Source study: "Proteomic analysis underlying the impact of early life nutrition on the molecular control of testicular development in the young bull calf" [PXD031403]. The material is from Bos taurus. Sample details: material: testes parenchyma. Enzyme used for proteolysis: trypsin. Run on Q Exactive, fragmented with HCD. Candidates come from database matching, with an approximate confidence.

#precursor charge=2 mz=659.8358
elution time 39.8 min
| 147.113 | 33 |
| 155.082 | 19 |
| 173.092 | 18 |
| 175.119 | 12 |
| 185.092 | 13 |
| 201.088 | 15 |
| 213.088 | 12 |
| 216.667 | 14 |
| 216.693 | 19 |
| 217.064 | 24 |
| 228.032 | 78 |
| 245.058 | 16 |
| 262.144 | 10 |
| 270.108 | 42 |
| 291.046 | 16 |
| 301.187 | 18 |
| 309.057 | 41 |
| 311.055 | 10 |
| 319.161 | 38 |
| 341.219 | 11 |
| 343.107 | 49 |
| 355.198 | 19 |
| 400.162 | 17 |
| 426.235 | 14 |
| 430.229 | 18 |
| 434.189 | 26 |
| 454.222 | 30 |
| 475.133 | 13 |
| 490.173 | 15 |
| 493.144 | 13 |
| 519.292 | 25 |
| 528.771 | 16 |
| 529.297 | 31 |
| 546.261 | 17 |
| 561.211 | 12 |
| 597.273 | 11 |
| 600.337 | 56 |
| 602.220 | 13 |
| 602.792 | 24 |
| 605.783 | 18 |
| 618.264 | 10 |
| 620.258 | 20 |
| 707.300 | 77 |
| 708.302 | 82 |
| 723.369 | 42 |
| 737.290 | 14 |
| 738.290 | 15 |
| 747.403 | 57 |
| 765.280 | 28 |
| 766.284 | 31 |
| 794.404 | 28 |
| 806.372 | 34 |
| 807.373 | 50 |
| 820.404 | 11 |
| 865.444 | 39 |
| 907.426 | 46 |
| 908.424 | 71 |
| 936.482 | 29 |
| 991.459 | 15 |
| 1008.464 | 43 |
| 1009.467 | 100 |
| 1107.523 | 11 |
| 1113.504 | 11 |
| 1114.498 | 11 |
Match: GPDLAAAPYSTQK, 0.90
Chemical formula: C58H91N15O20
Precursor mass error: +0.4 ppm
Explained intensity: 13%
Bonds covered: 7 of 12
Protein match: ITPR interacting domain containing 2 (ITPRID2, A0A3Q1LNI4)
Location: 934-946
Organism: Bos taurus
Matched peaks: 270.108: b3, 723.369: y6, 865.444: y8, 147.113: y1, 936.482: y9, 794.404: y7, 155.082: b2